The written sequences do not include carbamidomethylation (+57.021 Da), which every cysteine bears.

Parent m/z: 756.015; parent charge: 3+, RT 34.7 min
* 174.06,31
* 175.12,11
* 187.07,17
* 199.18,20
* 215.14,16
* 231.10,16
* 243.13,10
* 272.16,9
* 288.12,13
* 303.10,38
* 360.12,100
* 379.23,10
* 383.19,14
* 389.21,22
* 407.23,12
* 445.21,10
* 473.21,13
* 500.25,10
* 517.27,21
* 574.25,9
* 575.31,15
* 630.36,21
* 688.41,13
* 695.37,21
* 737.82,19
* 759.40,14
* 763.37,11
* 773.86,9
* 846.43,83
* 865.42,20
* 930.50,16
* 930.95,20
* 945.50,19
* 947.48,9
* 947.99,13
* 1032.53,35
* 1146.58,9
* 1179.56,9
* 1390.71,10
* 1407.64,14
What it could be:
  (ac)-MEGITEGVNNM(ox)SVSEIQNQK - confident
Mods: acetylation on the N-terminus and oxidation on M11
Chemical formula: C91H152N26O37S2
Share of listed intensity explained: 69%
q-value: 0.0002
Protein match: Uncharacterized protein At2g34160-like (LOC104233997, A0A1U7XH38)
Protein positions: 1-20
Neutral mass: 2265.023 Da
Matched peaks: 389.21 -> y3, 517.27 -> y4, 630.36 -> y5, 759.40 -> y6, 846.43 -> y7, 945.50 -> y8, 1032.53 -> y9, 1179.56 -> y10, 1407.64 -> y12, 174.06 -> b1, 303.10 -> b2, 360.12 -> b3, 473.21 -> b4, 574.25 -> b5, 500.25 -> y4-NH3, 773.86 -> y14-NH3++, 445.21 -> a4, 187.07 -> int. EG, 215.14 -> int. IT, 231.10 -> int. TE, 243.13 -> int. EI, 272.16 -> int. GIT, 288.12 -> int. TEG

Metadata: Species: Nicotiana benthamiana. Conditions of this sample: material: leaf. Protease: trypsin. Setup: Q Exactive, HCD.